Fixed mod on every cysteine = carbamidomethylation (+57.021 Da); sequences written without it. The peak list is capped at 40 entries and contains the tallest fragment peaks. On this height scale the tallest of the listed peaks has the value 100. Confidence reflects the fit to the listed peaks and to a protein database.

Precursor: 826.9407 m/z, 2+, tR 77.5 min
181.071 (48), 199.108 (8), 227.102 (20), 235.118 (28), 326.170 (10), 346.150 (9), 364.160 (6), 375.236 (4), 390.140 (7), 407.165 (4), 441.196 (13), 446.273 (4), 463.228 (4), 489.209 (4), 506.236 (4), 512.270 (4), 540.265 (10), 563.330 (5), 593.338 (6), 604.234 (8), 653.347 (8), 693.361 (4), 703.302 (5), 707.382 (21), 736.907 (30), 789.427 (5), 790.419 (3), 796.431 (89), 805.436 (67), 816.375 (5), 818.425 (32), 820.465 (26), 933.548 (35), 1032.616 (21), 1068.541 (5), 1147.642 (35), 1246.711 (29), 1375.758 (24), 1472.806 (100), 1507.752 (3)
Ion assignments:
375.24,y3
446.27,y4
593.34,y5
707.38,y6
820.47,y7
933.55,y8
1032.62,y9
1147.64,y10
1246.71,y11
1375.76,y12
1472.81,y13
736.91,y13²⁺
181.07,b1
407.17,b3
506.24,b4
818.43,prec-NH3²⁺
199.11,int. PE-CO
227.10,int. PE
326.17,int. PEV
441.20,int. PEVD
540.27,int. PEVDV
653.35,int. PEVDVL
ID: (+43.01)-HPEVDVLINFASLR
Probability: 0.99
Other candidates: -
Mods: carbamylation on the N-terminus | Molecular formula: C74H117N21O22 | Calculated monoisotopic mass: 1651.8682 Da | Share of listed intensity explained: 65% | Bonds covered: 11 of 13 | Source protein: ATP-citrate synthase (ACLY, P53396) | Precursor neutral mass: 1651.867 Da | Residues whose order the peaks leave open: S12-R14

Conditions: Taxonomy: Homo sapiens. Sample details: strain: BT-474; material: cultured breast cancer cells; extract: full proteome, hydrophilic strong anion exchange fractionation; fraction: 11. The digestion used trypsin. Dissociation method: HCD.